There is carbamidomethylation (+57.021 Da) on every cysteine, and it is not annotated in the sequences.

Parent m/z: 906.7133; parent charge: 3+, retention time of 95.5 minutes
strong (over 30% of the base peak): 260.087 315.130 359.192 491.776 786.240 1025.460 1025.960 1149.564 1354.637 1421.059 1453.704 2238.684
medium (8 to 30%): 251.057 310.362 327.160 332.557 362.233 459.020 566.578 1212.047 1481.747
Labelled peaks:
1149.564	y9
1025.460	y16(2+)
260.087	b3
1025.960	y16(2+)+i
Putative IDs:
* SDGMYDPMEYENHPELYTSHFR (uncertain)
Precursor neutral mass: 2717.118 Da

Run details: The sample originates from Sparus aurata. Experimental condition: material: liver; trial: net handling; time: 45 days. The digestion used trypsin. MS instrument: Q Exactive.